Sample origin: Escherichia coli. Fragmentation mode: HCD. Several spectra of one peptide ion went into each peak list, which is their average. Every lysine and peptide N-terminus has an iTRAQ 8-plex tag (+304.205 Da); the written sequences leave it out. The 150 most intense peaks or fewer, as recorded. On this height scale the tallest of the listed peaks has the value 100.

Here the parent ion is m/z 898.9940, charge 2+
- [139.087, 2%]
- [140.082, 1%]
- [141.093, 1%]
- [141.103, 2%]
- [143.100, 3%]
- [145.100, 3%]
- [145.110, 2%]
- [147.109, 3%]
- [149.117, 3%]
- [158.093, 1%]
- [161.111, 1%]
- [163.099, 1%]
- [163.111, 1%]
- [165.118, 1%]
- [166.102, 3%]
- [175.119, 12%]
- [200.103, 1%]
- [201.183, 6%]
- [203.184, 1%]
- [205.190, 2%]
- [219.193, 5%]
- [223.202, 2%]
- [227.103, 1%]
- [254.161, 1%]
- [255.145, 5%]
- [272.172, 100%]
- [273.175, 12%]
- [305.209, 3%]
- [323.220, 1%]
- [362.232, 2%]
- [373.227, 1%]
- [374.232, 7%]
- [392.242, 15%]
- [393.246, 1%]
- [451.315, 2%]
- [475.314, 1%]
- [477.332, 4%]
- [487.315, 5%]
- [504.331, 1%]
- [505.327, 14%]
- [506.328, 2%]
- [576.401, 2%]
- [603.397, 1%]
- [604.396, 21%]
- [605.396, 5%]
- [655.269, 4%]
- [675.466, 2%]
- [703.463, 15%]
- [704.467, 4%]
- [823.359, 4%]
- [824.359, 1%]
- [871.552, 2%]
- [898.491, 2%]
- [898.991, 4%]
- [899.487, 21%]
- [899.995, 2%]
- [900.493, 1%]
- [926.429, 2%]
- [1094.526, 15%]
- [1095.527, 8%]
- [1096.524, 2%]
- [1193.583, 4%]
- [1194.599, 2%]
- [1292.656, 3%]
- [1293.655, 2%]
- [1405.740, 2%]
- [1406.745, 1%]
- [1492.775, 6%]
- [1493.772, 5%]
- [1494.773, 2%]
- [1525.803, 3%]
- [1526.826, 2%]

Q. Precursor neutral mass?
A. Computed: 1795.973 Da. Method: (m/z − 1.00728) × 2.

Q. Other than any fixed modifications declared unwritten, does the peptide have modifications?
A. Nope.

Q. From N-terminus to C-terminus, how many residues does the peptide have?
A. The peptide has 14 residues.

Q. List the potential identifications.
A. SIVVPAPEAQNDPR - 99%

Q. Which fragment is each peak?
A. y1-NH3 (158.093) | y1 (175.119) | int(AQ) (200.103) | int(PE) (227.103) | y2-H2O (254.161) | y2-NH3 (255.145) | y2 (272.172) | y2 isotope (273.175) | intact tag (305.209) | b1 (392.242) | b1 isotope (393.246) | a2 (477.332) | b2-H2O (487.315) | b2 (505.327) | b2 isotope (506.328) | a3 (576.401) | b3 (604.396) | b3 isotope (605.396) | int(PEAQND) (655.269) | a4 (675.466) | b4 (703.463) | b4 isotope (704.467) | b6 (871.552) | precursor^2+ (898.991) | y8 (926.429) | y10 (1094.526) | y10 isotope (1095.527) | y10 2nd isotope (1096.524) | y11 (1193.583) | y11 isotope (1194.599) | y12 (1292.656) | y12 isotope (1293.655) | y13 (1405.740) | y13 isotope (1406.745) | b12 (1525.803) | b12 isotope (1526.826)

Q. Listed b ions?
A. b1, b2, b3, b4, b6 and b12.

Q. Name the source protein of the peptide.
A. Hexitol phosphatase B (hxpB, P77247), residues 188 to 201.